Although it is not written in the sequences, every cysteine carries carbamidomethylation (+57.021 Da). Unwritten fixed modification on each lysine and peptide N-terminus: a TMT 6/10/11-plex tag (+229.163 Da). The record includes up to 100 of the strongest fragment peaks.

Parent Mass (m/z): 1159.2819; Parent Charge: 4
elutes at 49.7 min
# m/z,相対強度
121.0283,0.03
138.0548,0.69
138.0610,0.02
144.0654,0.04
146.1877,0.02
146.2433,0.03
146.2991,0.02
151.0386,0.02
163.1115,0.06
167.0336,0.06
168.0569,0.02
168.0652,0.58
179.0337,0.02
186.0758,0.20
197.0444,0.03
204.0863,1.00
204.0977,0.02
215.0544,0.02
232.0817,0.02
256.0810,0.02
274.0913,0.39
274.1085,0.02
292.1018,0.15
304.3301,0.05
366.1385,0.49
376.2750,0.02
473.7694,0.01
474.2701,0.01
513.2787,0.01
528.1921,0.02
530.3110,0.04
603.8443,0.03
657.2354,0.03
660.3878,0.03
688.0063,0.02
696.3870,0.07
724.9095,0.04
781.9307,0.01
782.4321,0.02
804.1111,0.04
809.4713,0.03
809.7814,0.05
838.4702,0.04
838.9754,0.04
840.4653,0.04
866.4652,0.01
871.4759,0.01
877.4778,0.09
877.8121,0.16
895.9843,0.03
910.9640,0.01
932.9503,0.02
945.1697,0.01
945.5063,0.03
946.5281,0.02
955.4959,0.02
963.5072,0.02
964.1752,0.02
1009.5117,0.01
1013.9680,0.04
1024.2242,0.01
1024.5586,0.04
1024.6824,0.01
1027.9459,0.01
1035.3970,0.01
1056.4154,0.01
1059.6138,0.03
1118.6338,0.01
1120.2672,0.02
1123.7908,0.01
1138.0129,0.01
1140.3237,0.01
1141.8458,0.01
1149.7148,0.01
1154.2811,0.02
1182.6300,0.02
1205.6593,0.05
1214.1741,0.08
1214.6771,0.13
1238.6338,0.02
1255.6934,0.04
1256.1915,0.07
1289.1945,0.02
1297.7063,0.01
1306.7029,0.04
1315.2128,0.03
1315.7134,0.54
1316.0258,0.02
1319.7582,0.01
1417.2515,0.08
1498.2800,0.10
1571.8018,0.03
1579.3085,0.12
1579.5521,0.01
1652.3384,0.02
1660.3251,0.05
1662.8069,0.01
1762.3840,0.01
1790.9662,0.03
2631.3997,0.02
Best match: TIHDLHLFIENIDFN[Glycan:HexNAc4Hex5NeuAc2]K picked at isotope +2 (confidence 0.90)
Modifications: an N-glycan of composition HexNAc4Hex5NeuAc2 on N15
Share of listed intensity explained: 80%
Bonds covered: 11 of 15
Interpreted peaks:
376.2750,y_1
696.3870,b_4
809.4713,b_5
946.5281,b_6
473.7694,b_6^2
1059.6138,b_7
530.3110,b_7^2
603.8443,b_8^2
1319.7582,b_9
660.3878,b_9^2
724.9095,b_10^2
781.9307,b_11^2
838.4702,b_12^2
1790.9662,b_13
895.9843,b_13^2
138.0548,HexNAc fragment oxonium
144.0654,HexNAc fragment oxonium
168.0652,HexNAc-2H2O oxonium
186.0758,HexNAc-H2O oxonium
204.0863,HexNAc oxonium
274.0913,NeuAc-H2O oxonium
292.1018,NeuAc oxonium
366.1385,HexHexNAc oxonium
528.1921,Hex2HexNAc oxonium
657.2354,HexHexNAcNeuAc oxonium
809.7814,Y0^3
877.4778,Y1^3
945.1697,Y2^3
1214.1741,Y0^2
1315.7134,Y1^2
1417.2515,Y2^2
1498.2800,Y3^2
1579.3085,Y4^2
1660.3251,Y5^2
474.2701,b_6^2 iso1
782.4321,b_11^2 iso1
838.9754,b_12^2 iso1
877.8121,Y1^3 iso1
945.5063,Y2^3 iso1
1214.6771,Y0^2 iso1

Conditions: The sample analysed here came from Homo sapiens. Digestion: trypsin. How were the spectra acquired? On Q Exactive HF, using HCD.